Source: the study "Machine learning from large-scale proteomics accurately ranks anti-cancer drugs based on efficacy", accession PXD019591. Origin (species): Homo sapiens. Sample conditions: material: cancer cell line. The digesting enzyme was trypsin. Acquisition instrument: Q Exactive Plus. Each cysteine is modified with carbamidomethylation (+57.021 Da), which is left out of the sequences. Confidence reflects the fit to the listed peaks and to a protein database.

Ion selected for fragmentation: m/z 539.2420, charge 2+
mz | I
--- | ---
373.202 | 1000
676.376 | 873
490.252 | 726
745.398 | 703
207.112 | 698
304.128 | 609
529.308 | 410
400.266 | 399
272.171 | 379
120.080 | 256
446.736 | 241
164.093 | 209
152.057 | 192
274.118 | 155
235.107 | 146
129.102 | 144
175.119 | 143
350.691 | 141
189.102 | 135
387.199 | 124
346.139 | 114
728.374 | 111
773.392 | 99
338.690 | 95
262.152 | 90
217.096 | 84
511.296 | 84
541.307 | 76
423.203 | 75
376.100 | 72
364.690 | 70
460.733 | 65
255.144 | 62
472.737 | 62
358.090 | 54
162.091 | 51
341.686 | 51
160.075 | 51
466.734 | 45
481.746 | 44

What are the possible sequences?
SFS[+79.9663]FEKPR
Reliability: 99%

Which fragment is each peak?
373.202  y6-H3PO4^2
676.376  y5
490.252  parent-H3PO4^2
745.398  y6-H3PO4
207.112  a2
304.128  b3-H3PO4
529.308  y4
400.266  y3
272.171  y2
120.080  imm F
446.736  y7-H3PO4^2
235.107  b2
175.119  y1
338.690  y5^2
217.096  b2-H2O
511.296  y4-H2O
255.144  y2-NH3

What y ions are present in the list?
y1, y2, y3, y4 and y5.

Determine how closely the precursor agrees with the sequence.
Error in ppm: +0.2 (calculated m/z 539.2419).

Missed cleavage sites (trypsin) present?
Zero missed sites.

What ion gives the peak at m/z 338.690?
m/z 338.690 is due to y5^2, that is, the last 5 residues (FEKPR), charge 2+.